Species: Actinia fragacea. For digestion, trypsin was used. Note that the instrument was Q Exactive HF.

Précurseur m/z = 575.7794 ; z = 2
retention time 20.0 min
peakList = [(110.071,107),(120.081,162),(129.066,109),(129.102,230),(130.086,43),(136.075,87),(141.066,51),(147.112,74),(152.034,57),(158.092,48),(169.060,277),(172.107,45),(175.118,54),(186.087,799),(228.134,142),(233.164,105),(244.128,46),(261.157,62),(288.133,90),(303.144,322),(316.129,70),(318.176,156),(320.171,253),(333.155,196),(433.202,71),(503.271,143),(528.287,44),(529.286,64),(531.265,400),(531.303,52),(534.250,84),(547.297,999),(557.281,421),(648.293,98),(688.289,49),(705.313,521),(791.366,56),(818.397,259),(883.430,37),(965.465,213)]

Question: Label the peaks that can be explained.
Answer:
* 147.112 = y1 +K
* 261.157 = y2 +N
* 318.176 = y3 +G
* 433.202 = y4 +D
* 534.250 = y5 +T
* 648.293 = y6 +N
* 705.313 = y7 +G
* 818.397 = y8 +L
* 965.465 = y9 +F
* 186.087 = b2 +GQ
* 333.155 = b3 +F
* 129.102 = y1-H2O
* 130.086 = y1-NH3
* 244.128 = y2-NH3
* 688.289 = y7-NH3
* 169.060 = b2-NH3
* 316.129 = b3-NH3
* 158.092 = a2
* 120.081 = imm. F

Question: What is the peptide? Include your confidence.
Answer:
  GQFLGNTDGNK (confident)